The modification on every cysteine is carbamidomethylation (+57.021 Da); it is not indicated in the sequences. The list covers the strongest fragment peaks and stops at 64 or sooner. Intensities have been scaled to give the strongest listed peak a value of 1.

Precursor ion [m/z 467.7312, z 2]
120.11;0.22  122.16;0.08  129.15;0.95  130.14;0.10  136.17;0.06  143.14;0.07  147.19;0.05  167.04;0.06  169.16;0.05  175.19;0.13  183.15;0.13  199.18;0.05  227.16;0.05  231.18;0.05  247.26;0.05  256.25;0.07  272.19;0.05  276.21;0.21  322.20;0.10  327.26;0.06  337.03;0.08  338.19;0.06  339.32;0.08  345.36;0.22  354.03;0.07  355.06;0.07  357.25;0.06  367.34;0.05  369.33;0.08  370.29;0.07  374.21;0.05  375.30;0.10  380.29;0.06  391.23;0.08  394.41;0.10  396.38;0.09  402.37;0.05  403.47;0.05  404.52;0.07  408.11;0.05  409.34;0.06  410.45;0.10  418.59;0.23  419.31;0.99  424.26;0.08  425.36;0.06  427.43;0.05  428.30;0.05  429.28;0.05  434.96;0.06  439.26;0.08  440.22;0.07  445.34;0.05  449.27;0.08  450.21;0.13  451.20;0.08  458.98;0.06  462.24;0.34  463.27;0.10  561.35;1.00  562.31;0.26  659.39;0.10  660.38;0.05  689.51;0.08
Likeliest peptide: FKVAS[Phospho]FR - 99%
Modified residues: phosphorylation on S5
Monoisotopic mass: 933.4474 Da
Mass error: +0.5 ppm
Intensity explained: 36%
Bonds covered: 5 of 6
From protein: Phosphatidylethanolamine-binding protein 1 (PEBP1, P30086)
Protein's organism: Homo sapiens
Observed mass: 933.448 Da
Identified fragments: y1 175.19, y2 322.20, y5 659.39, y6++ 394.41, b2 276.21, b3 375.30, y3-H3PO4 391.23, y4-H3PO4 462.24, y5-H3PO4 561.35, y6-H3PO4 689.51, y6-H3PO4++ 345.36, b3-H2O 357.25, b4-H2O 428.30, y4-H3PO4 iso1 463.27, y5-H3PO4 iso1 562.31, y5 iso1 660.38

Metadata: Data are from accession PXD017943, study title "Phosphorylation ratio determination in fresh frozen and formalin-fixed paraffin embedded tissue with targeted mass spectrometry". The specimen is from Homo sapiens. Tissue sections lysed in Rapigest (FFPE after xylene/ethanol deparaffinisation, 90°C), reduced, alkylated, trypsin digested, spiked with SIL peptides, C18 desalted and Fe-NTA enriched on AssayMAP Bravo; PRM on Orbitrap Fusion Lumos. Recorded for this sample: material: formalin-fixed paraffin-embedded brain tissue; clinical group: normal brain. Tandem mass spectra were obtained on Orbitrap Fusion Lumos. Fragment tolerance: 0.5 m/z.